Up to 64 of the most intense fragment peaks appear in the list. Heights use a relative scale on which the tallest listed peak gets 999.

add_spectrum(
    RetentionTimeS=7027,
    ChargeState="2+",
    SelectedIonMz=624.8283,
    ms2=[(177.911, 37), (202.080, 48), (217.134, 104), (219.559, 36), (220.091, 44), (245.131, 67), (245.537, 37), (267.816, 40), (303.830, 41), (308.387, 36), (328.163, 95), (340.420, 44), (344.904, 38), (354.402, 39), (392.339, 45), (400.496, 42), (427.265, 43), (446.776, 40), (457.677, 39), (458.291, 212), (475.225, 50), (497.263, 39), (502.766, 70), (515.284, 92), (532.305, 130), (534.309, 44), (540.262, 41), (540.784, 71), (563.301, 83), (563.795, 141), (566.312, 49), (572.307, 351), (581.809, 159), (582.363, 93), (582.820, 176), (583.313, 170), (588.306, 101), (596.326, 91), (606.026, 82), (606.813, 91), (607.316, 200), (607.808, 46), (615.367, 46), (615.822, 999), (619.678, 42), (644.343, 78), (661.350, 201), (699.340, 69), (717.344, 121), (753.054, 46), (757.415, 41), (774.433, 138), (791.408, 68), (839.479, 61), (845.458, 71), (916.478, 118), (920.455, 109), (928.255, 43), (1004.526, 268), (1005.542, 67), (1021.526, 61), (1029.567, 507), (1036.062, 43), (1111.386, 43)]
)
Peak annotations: {"y2-H2O": 202.080, "a2": 217.134, "y2": 220.091, "b2": 245.131, "b3-H2O": 328.163, "int. KALN": 427.265, "b4": 475.225, "y9(2+)": 502.766, "b9(2+)": 515.284, "y5": 532.305, "b10-H2O(2+)": 563.301, "b10-NH3(2+)": 563.795, "b10(2+)": 572.307, "b5": 588.306, "precursor-H2O(2+)": 615.822, "y6": 661.350, "b6-H2O": 699.340, "b6": 717.344, "y7-NH3": 757.415, "y7": 774.433, "b8": 916.478, "y9": 1004.526, "b9": 1029.567}
Call: MLTELEKALNS, confident, 99%
Mods: none; Chemical formula: C53H93N13O19S; Calculated mass: 1247.6431 Da; Intensity explained: 58%; Bonds covered: 7 of 10; Source protein: Protein S100-A8 (S100A8, P05109); Residues: 1-11; Taxon: Homo sapiens; Observed mass: 1247.642 Da; Stretches of unproven order: M1-L2, T3-E4, K7-A8

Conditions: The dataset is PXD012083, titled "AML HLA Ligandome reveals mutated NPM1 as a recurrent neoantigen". The sample was taken from Homo sapiens. Cell lysis, HLA class I capture with W6/32 or HLA-DR capture with L243 on Protein A Sepharose, acetic acid elution, MWCO filtration, C18 StageTip desalting; nanoLC-MS/MS on in-house C18 columns, Orbitrap Elite (patients) or Fusion Lumos (cell lines). Recorded for this sample: material: peripheral blood mononuclear cells; clinical group: acute myeloid leukemia; extract: HLA-bound peptides (immunoprecipitation). No protease was used to prepare these peptides. Fragmentation | CID.